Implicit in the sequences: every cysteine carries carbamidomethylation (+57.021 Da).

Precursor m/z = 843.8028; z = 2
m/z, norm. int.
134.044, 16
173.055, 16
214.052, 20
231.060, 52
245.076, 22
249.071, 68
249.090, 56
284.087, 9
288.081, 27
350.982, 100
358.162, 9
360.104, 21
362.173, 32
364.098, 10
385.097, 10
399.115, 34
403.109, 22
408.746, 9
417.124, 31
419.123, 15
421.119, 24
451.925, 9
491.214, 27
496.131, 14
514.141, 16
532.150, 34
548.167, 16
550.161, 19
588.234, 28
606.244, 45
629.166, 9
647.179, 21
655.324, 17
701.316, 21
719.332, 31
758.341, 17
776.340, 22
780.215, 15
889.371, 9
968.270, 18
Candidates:
* TM[Oxidation]LEDLGMDDEGDDD: 99%
Calculated mass: 1685.5920 Da | Precursor error: -0.6 ppm | Intensity explained: 75%
Peak annotations:
mz,ion
134.04,y1
173.06,internal-GD
231.06,y2-H2O
245.08,internal-ED
249.07,y2
249.09,b2
288.08,internal-GDD
358.16,internal-LED
360.10,internal-DDE
362.17,b3
364.10,y3
403.11,y4-H2O
417.12,internal-DDEG
419.12,internal-GMDD
421.12,y4
491.21,b4
532.15,y5-H2O
550.16,y5
588.23,b5-H2O
606.24,b5
647.18,y6-H2O
655.32,b6-CH4SO
701.32,b6-H2O
719.33,b6
758.34,b7-H2O
776.34,b7
780.22,y7
889.37,b8-H2O
968.27,y9

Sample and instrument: The biological material was derived from Homo sapiens. Spectra were acquired by HCD fragmentation.